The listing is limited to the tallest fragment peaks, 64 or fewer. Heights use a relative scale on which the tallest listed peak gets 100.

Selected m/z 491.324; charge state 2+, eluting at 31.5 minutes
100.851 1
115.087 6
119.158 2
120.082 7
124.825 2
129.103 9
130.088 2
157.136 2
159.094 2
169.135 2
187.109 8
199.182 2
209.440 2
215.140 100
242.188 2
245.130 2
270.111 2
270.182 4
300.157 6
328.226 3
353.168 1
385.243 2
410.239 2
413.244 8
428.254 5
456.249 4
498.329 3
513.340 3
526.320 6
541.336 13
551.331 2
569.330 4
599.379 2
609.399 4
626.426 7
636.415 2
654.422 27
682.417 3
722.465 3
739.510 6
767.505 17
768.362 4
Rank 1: IKGEIILPV
Confidence: 98%
Competing matches: none
Modified residues: none; Calculated mass: 980.6270 Da; Intensity explained: 69%; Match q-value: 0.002; Source protein: Prephenate dehydratase (SAMN02745219_00385, A0A1M6BC41); Residues: 82-90; Neutral mass: 980.633 Da; Peptide ends: one end was not made by the enzyme; Residues the ladder does not order: I1-K2, G3-E4, P8-V9
Peak labels: y2 = 215.14, b6 = 654.42, b7 = 767.51, b5 = 541.34, GEII internal = 413.24, a6 = 626.43, a7 = 739.51, GEI internal = 300.16, b4 = 428.25, a5 = 513.34, y3 = 328.23, b6-H2O = 636.42, b2 = 242.19, b4-H2O = 410.24

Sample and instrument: Species of origin: Desulfofundulus sp. TPOSR. Conditions of this sample: strain: TPOSR (DSM 110707); genome: GCF_011393055.1; material: cells; treatment: methanol (20 mM) as electron donor; time: mid-exponential phase. Proteolysis was carried out with trypsin. MS/MS on Orbitrap Exploris 480, fragmentation by HCD.